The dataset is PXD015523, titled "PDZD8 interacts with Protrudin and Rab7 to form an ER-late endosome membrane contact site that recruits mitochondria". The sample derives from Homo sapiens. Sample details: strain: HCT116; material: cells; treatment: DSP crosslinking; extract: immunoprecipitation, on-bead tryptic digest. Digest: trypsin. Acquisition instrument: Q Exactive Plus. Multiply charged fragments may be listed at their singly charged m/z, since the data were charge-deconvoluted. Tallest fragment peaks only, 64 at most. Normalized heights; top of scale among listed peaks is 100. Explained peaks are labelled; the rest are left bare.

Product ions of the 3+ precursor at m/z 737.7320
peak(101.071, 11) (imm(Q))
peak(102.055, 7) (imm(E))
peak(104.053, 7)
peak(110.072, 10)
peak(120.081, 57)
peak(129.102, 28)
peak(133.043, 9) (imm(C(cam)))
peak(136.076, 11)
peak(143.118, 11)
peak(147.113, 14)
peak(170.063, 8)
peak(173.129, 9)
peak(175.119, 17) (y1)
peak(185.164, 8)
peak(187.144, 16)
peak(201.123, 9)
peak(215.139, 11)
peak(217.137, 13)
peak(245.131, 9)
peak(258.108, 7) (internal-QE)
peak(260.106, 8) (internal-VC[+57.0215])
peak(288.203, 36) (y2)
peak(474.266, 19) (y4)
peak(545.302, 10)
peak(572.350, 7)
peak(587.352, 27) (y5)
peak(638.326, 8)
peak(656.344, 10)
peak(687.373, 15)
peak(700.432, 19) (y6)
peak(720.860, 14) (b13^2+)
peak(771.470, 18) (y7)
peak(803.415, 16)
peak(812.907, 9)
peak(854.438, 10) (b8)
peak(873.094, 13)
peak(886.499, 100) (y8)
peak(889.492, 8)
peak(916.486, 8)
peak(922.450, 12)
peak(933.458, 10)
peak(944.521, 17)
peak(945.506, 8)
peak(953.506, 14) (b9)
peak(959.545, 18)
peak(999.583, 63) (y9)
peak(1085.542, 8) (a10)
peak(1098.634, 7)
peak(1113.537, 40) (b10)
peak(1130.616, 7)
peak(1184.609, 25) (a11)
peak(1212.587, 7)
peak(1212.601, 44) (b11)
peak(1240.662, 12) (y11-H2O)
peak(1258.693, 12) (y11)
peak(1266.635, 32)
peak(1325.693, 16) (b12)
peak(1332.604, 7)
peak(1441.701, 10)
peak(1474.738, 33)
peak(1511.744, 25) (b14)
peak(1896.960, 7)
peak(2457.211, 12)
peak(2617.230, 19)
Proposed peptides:
1. KGPGKQEEVC[+57.0215]VIDALLADIR [firm, 99%]
Mods: carbamidomethylation on C10; Calculated monoisotopic mass: 2210.1729 Da; Error: +0.6 ppm; Matched intensity: 51%; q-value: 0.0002; From protein: Inverted formin-2 (INF2, Q27J81); Taxon: Homo sapiens; Measured neutral mass: 2210.174 Da; Order not fixed by the main ion series: K1-E8, A17-D18